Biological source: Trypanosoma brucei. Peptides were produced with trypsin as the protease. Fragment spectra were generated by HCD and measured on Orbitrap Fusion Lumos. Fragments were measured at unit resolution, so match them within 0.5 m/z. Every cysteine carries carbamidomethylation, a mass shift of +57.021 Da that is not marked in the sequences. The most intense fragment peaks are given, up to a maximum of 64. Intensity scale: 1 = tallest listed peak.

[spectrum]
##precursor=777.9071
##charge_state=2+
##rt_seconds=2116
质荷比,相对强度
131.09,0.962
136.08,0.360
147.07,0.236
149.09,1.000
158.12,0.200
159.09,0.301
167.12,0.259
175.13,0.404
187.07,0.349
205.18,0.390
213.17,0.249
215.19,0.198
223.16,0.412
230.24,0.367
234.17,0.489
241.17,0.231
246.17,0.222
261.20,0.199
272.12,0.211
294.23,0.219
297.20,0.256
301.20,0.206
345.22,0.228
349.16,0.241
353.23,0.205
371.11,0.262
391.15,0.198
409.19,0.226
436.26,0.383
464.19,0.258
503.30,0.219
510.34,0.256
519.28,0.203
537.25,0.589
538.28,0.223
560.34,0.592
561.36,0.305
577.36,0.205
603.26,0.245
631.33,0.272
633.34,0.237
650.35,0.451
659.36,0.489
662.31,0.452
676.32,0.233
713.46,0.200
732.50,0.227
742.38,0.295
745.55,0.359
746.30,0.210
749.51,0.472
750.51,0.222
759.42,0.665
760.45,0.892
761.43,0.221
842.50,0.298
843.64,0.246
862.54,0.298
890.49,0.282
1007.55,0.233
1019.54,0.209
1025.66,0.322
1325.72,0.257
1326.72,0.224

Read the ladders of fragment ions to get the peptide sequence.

Precursor: m/z 777.9071; charge: 2+; neutral mass: 1553.800 Da.

The y ladder begins at 19.018 (water plus a proton) and is read from the C-terminus:
y1 147.07: +128.05 = K/Q
y2 234.17: +87.10 = S
y3 349.16: +114.99 = D
y4 436.26: +87.10 = S
y5 537.25: +100.99 = T
y6 650.35: +113.10 = L/I
y7 749.51: +99.16 = V
y8 862.54: +113.03 = L/I
y9 1025.66: +163.12 = Y
y? 1325.72: +300.06 = a gap that could be H + Y, or N + W
Gap between the last y ion and the whole peptide (MH+): 229.09 = a gap that could be D + N, or K/Q + T

b series (read from the N-terminus; start 1.007, a proton):
b2 230.24: +229.23 = a gap that could be D + N, or K/Q + T
b3 345.22: +114.98 = D

Given the precursor mass, the b ion at 345.22 and the y ion at 1025.66 break bonds that are 184.93 apart: a gap that could be A + N, or G + K/Q

Partial sequence: <gap 229.23>D<gap 184.93>YLVLTSDS(K/Q). L is written for L/I.

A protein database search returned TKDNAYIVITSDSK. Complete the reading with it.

229.23 Da is TK, whose residues add up to 229.143.
184.93 Da is NA, whose residues add up to 185.080.
Its calculated mass is 1553.794 Da, and the precursor gives 1553.800.

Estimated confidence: 0.99
Ions assigned: 136.08 immonium Y, 147.07 y1, 213.17 b2-NH3, 230.24 b2, 234.17 y2, 345.22 b3, 349.16 y3, 436.26 y4, 519.28 y5-H2O, 537.25 y5, 538.28 y5 iso1, 560.34 b10 2+, 633.34 y6-NH3, 650.35 y6, 676.32 b6-NH3, 749.51 y7, 750.51 y7 iso1, 862.54 y8, 1007.55 y9-H2O, 1025.66 y9, 1325.72 y12, 1326.72 y12 iso1